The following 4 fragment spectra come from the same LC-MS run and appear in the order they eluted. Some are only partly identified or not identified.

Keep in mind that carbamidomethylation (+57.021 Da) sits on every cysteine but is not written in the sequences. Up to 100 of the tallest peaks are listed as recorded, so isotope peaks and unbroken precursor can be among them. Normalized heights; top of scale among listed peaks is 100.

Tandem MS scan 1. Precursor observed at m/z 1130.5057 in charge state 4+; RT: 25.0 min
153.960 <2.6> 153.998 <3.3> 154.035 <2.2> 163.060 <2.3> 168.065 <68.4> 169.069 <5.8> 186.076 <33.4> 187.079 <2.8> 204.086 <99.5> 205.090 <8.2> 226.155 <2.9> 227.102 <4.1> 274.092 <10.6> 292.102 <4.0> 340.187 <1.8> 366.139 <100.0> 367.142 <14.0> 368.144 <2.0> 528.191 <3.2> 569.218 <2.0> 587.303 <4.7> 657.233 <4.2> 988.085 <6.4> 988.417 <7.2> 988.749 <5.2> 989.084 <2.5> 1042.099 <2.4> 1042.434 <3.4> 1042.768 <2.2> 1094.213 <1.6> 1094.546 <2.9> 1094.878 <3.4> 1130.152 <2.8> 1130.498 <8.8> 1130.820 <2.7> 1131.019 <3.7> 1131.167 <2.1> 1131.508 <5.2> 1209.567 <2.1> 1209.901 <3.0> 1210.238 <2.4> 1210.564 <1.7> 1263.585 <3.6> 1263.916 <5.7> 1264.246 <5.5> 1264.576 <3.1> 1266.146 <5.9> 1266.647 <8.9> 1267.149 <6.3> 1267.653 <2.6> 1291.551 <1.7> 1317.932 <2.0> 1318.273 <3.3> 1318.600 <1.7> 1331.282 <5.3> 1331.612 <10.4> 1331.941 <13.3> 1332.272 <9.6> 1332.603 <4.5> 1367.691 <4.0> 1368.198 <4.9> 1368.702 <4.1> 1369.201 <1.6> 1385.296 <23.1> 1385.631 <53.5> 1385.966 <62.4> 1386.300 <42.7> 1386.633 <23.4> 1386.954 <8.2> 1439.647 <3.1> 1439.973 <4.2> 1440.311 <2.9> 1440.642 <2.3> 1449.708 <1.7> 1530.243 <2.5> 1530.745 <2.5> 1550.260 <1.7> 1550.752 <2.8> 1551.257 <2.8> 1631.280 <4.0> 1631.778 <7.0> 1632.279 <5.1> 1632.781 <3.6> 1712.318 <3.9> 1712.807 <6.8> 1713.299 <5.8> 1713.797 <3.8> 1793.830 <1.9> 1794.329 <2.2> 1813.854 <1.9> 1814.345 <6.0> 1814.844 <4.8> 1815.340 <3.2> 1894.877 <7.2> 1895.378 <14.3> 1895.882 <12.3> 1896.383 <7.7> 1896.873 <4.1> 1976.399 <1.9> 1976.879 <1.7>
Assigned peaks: nothing assigned
Ranking: unknown
Measured neutral mass: 4517.994 Da

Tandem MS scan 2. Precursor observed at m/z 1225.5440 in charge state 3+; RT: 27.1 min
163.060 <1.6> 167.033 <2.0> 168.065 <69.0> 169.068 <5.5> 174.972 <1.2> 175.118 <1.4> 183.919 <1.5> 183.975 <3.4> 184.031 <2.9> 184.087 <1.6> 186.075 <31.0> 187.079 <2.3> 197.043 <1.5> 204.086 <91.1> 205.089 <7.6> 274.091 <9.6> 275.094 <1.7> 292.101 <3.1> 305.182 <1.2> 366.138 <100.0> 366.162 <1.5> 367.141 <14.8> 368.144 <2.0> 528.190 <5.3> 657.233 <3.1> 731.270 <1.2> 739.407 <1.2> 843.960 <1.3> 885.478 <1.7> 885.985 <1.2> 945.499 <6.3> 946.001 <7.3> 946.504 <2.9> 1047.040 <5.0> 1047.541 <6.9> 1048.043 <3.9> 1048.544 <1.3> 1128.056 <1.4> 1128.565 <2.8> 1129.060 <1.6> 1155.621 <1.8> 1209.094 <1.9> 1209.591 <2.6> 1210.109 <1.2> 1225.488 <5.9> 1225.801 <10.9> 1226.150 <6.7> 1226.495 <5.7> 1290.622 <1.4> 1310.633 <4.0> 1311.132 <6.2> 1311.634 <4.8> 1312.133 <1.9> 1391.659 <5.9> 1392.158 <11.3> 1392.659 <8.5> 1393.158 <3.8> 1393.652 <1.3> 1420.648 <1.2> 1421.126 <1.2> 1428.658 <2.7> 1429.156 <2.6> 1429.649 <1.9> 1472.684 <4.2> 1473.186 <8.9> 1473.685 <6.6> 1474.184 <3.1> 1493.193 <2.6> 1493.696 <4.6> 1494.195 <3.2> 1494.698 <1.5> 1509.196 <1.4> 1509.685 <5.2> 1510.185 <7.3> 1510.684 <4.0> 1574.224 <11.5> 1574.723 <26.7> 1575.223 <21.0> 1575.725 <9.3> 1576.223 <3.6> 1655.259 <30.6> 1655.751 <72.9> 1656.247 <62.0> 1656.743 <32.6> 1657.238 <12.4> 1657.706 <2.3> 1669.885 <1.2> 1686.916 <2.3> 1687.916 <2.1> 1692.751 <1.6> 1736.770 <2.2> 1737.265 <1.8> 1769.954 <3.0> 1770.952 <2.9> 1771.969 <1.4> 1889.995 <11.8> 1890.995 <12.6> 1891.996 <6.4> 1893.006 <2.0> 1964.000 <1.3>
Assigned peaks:
oxonium HexNAc-2H2O	168.065
oxonium HexNAc-2H2O+i	169.068
oxonium HexNAc-H2O	186.075
oxonium HexNAc-H2O+i	187.079
oxonium HexNAc	204.086
oxonium HexNAc+i	205.089
y3	305.182
oxonium HexHexNAc	366.138
oxonium HexHexNAc+i	367.141
oxonium HexHexNAc+2i	368.144
oxonium Hex2HexNAc	528.190
b7	739.407
Y0^2	843.960
Y1^2	945.499
Y1^2+i	946.001
Y1^2+2i	946.504
Y2^2	1047.040
Y2^2+i	1047.541
Y2^2+2i	1048.043
Y2^2+3i	1048.544
Y3^2	1128.056
Y3^2+i	1128.565
Y3^2+2i	1129.060
b11	1155.621
Y4^2	1209.094
Y4^2+i	1209.591
Y0	1686.916
Y0+i	1687.916
Y1	1889.995
Y1+i	1890.995
Y1+2i	1891.996
Y1+3i	1893.006
Ranking:
  VTVRPGESVMVNISAK carrying about 1988 Da of N-glycan of unsettled composition 90%
Measured neutral mass: 3673.610 Da

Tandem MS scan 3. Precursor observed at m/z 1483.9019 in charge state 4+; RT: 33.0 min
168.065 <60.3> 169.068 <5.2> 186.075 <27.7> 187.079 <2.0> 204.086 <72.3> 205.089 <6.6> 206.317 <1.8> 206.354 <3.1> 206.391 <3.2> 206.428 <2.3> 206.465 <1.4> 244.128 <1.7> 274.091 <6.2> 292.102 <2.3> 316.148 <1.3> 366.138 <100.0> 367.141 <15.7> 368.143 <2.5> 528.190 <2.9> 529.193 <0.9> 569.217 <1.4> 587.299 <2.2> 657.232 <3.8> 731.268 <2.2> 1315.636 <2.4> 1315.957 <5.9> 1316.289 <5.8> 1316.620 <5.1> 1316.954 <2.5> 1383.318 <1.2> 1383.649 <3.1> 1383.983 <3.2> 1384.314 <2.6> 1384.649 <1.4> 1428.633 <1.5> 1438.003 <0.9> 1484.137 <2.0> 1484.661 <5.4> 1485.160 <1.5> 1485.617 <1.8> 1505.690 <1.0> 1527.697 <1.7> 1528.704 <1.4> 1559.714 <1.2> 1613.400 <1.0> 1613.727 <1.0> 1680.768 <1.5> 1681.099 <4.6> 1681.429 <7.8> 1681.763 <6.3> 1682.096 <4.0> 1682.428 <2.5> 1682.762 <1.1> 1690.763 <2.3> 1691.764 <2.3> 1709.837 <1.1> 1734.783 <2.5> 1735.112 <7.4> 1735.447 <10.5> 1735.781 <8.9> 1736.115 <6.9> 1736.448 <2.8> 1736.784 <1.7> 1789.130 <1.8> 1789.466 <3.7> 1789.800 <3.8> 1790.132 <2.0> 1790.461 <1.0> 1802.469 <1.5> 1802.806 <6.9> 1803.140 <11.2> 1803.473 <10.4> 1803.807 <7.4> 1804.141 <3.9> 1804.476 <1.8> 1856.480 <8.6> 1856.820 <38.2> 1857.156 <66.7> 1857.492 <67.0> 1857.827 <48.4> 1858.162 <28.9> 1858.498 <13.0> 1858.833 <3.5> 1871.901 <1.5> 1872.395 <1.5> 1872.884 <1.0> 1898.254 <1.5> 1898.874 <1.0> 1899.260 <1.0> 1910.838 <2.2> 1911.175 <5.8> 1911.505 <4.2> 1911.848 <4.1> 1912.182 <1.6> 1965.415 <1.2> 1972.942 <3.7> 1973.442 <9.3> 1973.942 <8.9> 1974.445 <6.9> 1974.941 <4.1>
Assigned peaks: nothing assigned
Ranking: none found
Measured neutral mass: 5931.578 Da

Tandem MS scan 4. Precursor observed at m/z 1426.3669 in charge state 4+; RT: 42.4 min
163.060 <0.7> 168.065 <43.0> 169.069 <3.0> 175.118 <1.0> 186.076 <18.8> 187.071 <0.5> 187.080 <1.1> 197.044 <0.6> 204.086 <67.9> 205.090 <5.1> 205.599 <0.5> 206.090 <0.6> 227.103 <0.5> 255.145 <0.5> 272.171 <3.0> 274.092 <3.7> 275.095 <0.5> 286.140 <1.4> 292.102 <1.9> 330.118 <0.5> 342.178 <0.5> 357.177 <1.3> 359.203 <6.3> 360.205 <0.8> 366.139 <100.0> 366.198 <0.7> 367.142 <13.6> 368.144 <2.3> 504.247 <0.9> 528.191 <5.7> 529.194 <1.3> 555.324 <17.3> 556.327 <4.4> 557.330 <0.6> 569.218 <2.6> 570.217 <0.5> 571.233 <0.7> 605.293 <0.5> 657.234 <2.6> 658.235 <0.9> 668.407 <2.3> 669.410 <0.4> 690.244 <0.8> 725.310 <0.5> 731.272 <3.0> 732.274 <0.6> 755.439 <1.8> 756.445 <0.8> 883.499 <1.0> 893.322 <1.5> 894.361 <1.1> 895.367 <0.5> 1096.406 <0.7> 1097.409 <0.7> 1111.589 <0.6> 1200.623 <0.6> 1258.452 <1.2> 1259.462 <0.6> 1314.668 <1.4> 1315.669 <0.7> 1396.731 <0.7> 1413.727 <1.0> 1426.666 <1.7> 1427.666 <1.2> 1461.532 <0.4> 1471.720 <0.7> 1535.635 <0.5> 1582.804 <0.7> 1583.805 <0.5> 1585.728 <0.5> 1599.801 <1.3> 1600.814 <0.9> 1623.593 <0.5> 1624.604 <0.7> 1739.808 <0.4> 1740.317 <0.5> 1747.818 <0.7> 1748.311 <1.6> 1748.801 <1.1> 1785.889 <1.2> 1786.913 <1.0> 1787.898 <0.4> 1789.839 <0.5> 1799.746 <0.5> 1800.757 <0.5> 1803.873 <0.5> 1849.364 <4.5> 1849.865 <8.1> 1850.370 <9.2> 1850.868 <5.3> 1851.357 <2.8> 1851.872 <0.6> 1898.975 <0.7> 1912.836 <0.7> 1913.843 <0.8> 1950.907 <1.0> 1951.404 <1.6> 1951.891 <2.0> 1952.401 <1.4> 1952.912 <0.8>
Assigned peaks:
oxonium HexNAc-2H2O	168.065
oxonium HexNAc-2H2O+i	169.069
y1	175.118
oxonium HexNAc-H2O	186.076
internal DA	187.071
oxonium HexNAc-H2O+i	187.080
oxonium HexNAc	204.086
oxonium HexNAc+i	205.090
internal EP	227.103
y2	272.171
oxonium NeuAc-H2O	274.092
oxonium NeuAc-H2O+i	275.095
b3	286.140
oxonium NeuAc	292.102
b4	357.177
y3	359.203
y3+i	360.205
oxonium HexHexNAc	366.139
oxonium HexHexNAc+i	367.142
oxonium HexHexNAc+2i	368.144
oxonium Hex2HexNAc	528.191
oxonium Hex2HexNAc+i	529.194
y5	555.324
y5+i	556.327
y5+2i	557.330
internal PETQD	571.233
oxonium HexHexNAcNeuAc	657.234
oxonium HexHexNAcNeuAc+i	658.235
y6	668.407
y6+i	669.410
y7	755.439
y7+i	756.445
b8	894.361
b8+i	895.367
Y1^2	1849.364
Y1^2+i	1849.865
Y1^2+2i	1850.370
Y1^2+3i	1850.868
Y2^2	1950.907
Y2^2+i	1951.404
Y2^2+2i	1951.891
Y2^2+3i	1952.401
Ranking:
  DAVAFTCEPETQDATYLWWVNNQSLPVSPR, glycosylated (about 2206 Da of glycan, composition uncertain), taking the precursor as the M+2 isotope peak 90%
Measured neutral mass: 5701.438 Da

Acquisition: The protease used was trypsin. Fragmentation method: HCD.